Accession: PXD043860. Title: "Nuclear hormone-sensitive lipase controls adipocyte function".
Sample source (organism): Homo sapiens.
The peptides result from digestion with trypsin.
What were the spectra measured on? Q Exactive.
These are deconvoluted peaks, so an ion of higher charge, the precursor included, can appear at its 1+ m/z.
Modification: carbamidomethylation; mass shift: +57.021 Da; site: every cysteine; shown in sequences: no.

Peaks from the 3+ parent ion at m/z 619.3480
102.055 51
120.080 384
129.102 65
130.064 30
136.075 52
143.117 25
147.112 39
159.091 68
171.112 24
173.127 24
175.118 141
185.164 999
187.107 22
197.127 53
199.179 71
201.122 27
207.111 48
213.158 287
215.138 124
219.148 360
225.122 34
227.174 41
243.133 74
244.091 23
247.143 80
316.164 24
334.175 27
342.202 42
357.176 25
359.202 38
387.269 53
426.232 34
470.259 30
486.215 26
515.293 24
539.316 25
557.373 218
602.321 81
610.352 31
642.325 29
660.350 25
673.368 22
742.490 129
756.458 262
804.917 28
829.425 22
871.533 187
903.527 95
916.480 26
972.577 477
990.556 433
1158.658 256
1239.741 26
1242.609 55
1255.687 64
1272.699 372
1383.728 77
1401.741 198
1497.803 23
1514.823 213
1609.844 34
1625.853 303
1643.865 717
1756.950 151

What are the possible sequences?
* VIELENWTEGKGLIVR	99%

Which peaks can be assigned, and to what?
m/z 185.16: a2
m/z 1643.87: y14
m/z 972.58: y9
m/z 1272.70: y11
m/z 1625.85: y14-H2O
m/z 213.16: b2
m/z 1158.66: y10
m/z 557.37: y5
m/z 1514.82: y13
m/z 1401.74: y12
m/z 871.53: y8
m/z 1756.95: y15
m/z 175.12: y1
m/z 742.49: y7
m/z 215.14: int IE-CO
m/z 1383.73: y12-H2O
m/z 243.13: int IE
m/z 199.18: int LI-CO
m/z 159.09: W immonium
m/z 387.27: y3
m/z 102.06: E immonium
m/z 342.20: b3
m/z 227.17: int LI
m/z 225.12: int IE-H2O
m/z 486.22: int ELEN
m/z 143.12: int GL-CO
m/z 357.18: int LEN
m/z 171.11: int GL
m/z 244.09: int EN
m/z 1497.80: y13-NH3

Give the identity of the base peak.
The ion observed at m/z 185.164 is a2. It represents the first 2 residues (VI), charge 1+, minus CO.

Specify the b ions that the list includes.
b2 and b3.